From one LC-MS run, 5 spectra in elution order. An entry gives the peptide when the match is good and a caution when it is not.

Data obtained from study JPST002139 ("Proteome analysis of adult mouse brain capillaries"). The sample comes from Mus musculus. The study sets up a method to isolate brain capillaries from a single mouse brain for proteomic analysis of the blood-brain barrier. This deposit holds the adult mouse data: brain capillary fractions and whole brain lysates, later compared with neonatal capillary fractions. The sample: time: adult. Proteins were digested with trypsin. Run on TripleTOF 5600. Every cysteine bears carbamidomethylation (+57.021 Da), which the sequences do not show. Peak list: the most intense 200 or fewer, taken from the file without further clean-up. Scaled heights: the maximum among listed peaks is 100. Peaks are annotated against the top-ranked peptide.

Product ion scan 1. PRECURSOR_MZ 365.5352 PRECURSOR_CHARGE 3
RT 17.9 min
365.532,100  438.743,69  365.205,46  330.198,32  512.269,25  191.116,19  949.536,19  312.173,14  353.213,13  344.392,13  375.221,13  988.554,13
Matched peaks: y2+ = 312.173 | y7++ = 438.743 | y8++ = 512.269 | a2+ = 191.116 | precursor+++ = 365.532
Proposed peptide: AFSQHVLHR
ID confidence: strong
Not ruled out: nothing close

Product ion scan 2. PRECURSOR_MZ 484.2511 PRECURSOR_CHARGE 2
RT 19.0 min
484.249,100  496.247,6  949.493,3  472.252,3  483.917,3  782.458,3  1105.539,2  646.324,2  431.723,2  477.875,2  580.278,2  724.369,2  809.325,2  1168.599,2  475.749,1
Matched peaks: y4+ = 496.247 | y6+ = 724.369 | b4+ = 472.252 | b6+ = 646.324 | precursor++ = 484.249
Proposed peptide: RSIDSSFR
ID confidence: strong
Not ruled out: nothing close

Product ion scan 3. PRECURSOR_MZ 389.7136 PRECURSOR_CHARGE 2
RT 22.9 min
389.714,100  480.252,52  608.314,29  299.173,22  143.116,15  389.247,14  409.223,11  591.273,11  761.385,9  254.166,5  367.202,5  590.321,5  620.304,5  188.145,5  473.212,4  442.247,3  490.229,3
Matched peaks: y3+ = 409.223 | y4+ = 480.252 | y6+ = 608.314 | b4+ = 299.173 | a2+ = 143.116 | precursor++ = 389.714
Proposed peptide: AVAGAAYR
ID confidence: strong
Not ruled out: nothing close

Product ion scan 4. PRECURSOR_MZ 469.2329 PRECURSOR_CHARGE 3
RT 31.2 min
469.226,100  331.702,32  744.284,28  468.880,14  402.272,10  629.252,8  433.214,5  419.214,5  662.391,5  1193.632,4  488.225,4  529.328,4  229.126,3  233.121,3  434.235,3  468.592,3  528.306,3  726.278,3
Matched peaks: nothing assigned
Proposed peptide: no confident match

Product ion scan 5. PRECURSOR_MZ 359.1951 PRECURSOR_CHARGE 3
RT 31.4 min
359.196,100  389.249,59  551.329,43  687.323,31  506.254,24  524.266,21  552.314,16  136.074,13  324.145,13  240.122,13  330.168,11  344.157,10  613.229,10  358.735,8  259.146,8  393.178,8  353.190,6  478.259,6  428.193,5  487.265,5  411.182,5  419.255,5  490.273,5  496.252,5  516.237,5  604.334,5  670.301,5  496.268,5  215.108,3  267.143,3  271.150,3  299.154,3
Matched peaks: y3+ = 389.249 | y4+ = 552.314 | b2+ = 324.145 | b3+ = 411.182 | b4+ = 524.266 | b5+ = 687.323 | b4-H2O+ = 506.254 | a4+ = 496.268 | precursor-H2O+++ = 353.190 | precursor+++ = 359.196 | immonium Y = 136.074
Proposed peptide: WHSIYITR
ID confidence: strong
Not ruled out: nothing close